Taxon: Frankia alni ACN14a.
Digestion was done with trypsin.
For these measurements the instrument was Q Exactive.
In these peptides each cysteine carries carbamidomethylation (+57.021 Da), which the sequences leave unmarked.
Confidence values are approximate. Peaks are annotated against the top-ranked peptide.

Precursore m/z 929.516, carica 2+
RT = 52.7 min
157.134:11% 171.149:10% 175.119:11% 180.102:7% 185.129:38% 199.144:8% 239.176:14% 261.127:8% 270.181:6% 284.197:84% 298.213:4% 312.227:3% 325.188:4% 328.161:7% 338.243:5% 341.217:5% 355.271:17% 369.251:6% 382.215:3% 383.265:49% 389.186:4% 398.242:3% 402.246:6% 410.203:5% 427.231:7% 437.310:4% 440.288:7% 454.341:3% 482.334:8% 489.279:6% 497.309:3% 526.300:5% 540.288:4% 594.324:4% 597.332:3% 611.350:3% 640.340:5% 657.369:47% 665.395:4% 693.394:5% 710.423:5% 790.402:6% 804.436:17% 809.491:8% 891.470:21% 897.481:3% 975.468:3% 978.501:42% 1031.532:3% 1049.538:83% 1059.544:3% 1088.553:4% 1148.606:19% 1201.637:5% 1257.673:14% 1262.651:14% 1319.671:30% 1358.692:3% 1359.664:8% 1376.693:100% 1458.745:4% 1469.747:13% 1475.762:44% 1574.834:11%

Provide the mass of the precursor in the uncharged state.
Mass (neutral) 1857.017 Da, computed as (m/z − 1.00728) × 2.

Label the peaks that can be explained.
ion	m/z
y15+	1376.693
b3+	284.197
y11+	1049.538
b4+	383.265
y7+	657.369
y16+	1475.762
y10+	978.501
b2+	185.129
y14+	1319.671
y9+	891.470
y12+	1148.606
y8+	804.436
a4+	355.271
y13+	1262.651
y17+	1574.834
y1+	175.119
a2+	157.134
internal VV-CO	171.149
b9+	809.491
y15-NH3+	1359.664
internal VV	199.144
b5+	482.334
internal VGGN	328.161
y4+	402.246
y5+	489.279
b8-NH3+	693.394
b8+	710.423
y7-NH3+	640.340
internal VVV	298.213
y16-NH3+	1458.745
internal LVV	312.227
y11-H2O+	1031.532
a5+	454.341
y15-H2O+	1358.692

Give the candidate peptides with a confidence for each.
ALVVVGGNVASSFPASGGIR (99%)

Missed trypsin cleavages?
No missed cleavages.

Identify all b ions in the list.
b2, b3, b4, b5, b8 and b9.

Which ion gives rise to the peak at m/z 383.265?
That peak, m/z 383.265, is b4+: the first 4 residues (ALVV), charge 1+.